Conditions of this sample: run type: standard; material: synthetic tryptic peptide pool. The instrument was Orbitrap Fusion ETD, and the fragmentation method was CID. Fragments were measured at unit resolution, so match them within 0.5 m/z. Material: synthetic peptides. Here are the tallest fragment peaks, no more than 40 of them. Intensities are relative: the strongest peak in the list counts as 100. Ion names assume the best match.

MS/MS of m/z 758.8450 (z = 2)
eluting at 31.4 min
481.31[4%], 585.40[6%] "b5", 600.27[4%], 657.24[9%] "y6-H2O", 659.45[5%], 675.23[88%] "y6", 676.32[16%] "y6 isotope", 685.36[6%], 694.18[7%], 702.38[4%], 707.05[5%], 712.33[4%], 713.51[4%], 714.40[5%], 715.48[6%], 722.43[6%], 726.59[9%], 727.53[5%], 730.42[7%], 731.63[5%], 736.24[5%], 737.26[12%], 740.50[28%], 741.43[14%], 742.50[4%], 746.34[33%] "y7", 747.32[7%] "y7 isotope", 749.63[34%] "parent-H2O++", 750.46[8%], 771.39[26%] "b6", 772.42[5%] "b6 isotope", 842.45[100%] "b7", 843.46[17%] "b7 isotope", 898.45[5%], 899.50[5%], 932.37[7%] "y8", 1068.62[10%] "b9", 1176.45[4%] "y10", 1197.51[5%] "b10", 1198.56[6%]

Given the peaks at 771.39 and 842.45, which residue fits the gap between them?
The step is 71.06; alanine (A) has residue mass 71.04 and matches it.

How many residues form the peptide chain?
Residues: 13.

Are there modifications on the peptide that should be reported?
No, none to report.

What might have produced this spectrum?
1. KVIDEWAPEEDGE - 99%

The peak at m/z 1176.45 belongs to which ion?
You are looking at y10 at m/z 1176.45, which corresponds to the last 10 residues (DEWAPEEDGE), charge 1+.

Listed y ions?
y6, y7, y8 and y10.

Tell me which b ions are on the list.
b5, b6, b7, b9 and b10.

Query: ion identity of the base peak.
The peak at m/z 842.45 belongs to b7, i.e. the first 7 residues (KVIDEWA), charge 1+.